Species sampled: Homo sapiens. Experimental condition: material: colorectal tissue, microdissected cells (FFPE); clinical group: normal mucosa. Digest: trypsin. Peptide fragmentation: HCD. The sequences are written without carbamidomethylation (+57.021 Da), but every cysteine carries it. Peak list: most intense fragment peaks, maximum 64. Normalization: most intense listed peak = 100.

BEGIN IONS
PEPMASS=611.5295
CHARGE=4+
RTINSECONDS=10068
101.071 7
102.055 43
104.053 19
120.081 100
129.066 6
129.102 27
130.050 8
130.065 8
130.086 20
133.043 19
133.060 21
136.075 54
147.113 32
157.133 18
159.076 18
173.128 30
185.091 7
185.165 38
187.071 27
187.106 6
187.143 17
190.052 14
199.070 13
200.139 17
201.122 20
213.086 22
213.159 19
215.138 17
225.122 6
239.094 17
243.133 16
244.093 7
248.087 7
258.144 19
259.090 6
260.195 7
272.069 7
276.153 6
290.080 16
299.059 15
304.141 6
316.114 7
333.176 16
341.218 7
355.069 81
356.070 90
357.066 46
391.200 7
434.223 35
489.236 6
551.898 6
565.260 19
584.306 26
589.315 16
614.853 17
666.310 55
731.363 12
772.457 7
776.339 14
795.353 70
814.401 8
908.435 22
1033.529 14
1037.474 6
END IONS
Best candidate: VIQNEFTVGEECELETMTGEK
Estimated confidence: near certain, 99%
Other contenders: none
Formula: C102H163N25O40S2; Monoisotopic mass: 2442.0931 Da; Error: -1.7 ppm; Protein match: Fatty acid-binding protein, liver (FABP1, P07148); Position in protein: 58-78; Observed mass: 2442.089 Da
What each peak is: 147.113 is y(1) | 276.153 is y(2) | 333.176 is y(3) | 434.223 is y(4) | 565.260 is y(5) | 666.310 is y(6) | 795.353 is y(7) | 908.435 is y(8) | 1037.474 is y(9) | 213.159 is b(2) | 341.218 is b(3) | 584.306 is b(5) | 731.363 is b(6) | 129.102 is y(1)-H2O | 130.086 is y(1)-NH3 | 258.144 is y(2)-H2O | 814.401 is b(7)-H2O | 185.165 is a(2) | 316.114 is internal-GEE | 101.071 is imm Q | 102.055 is imm E | 104.053 is imm M | 120.081 is imm F | 133.043 is imm C(cam)